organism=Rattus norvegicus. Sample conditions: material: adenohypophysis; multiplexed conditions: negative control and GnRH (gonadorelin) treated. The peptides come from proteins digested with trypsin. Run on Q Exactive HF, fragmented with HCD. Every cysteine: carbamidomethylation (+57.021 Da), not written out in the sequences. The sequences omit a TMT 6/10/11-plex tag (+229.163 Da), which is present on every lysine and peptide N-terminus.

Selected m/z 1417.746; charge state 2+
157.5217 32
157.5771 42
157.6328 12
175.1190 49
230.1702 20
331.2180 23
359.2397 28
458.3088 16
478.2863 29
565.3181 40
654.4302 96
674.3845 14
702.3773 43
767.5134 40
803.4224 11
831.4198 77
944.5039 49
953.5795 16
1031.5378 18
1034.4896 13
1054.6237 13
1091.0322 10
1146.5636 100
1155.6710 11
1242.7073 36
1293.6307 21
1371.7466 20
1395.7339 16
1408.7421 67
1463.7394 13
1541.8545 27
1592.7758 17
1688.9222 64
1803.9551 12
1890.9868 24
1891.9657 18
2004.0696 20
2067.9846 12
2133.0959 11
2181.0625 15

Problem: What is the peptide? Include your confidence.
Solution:
  TFSHELSDFGLESTTGEIPVVAIR, probability 0.99

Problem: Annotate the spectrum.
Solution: b8 1146.5636; y6 654.4302; b5 831.4198; precursor-H2O 2+ 1408.7421; y16 1688.9222; b6 944.5039; y1 175.1190; b4 702.3773; y7 767.5134; b3 565.3181; y12 1242.7073; b2 478.2863; y3 359.2397; y15 1541.8545; y18 1890.9868; b1 331.2180; b9 1293.6307; y19 2004.0696; y13 1371.7466; intact tag 230.1702; b7 1031.5378; b12 1592.7758; y9 953.5795; y4 458.3088; b18 2181.0625; a4 674.3845; y10 1054.6237; b11 1463.7394; b17 2+ 1034.4896; y17 1803.9551; b17 2067.9846; a5 803.4224; y20 2133.0959; y11 1155.6710; b18 2+ 1091.0322

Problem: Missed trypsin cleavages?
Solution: None present.

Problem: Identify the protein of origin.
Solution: Protein disulfide-isomerase A3 (Pdia3, P11598), residues 306 to 329.

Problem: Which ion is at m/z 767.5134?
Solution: You are looking at y7 at m/z 767.5134, which corresponds to the last 7 residues (IPVVAIR), charge 1+.